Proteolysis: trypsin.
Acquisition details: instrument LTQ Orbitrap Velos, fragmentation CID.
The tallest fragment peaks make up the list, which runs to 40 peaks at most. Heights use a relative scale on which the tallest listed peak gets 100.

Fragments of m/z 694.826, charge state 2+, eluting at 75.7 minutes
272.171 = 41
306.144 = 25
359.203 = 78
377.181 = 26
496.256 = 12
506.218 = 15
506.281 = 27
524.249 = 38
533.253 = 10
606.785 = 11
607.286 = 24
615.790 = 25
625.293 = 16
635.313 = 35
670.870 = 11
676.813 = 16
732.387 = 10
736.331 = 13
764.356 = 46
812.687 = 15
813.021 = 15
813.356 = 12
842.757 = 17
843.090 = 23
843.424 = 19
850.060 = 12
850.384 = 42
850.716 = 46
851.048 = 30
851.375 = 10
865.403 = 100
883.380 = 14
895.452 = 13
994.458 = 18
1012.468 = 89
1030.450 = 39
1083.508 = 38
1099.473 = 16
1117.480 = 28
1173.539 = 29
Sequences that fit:
#1 TGFAFTEEFSPR (prob. 0.99)
Modifications: none
Formula: C64H89N15O20
Intensity explained: 67%
Neutral mass: 1387.637 Da
Order not fixed by the main ion series: T1-G2, P11-R12
Ion assignments:
y7: 865.403
y8: 1012.468
y3: 359.203
y6: 764.356
y2: 272.171
b9: 1030.450
b5: 524.249
y9: 1083.508
y5: 635.313
b10: 1117.480
b4: 377.181
y10^2+: 615.790
b3: 306.144
b6-H2O: 607.286
y8-H2O: 994.458
b6: 625.293
b10-H2O: 1099.473
b8: 883.380
b7-H2O: 736.331
a5: 496.256
y10-H2O^2+: 606.785
y9-H2O^2+: 533.253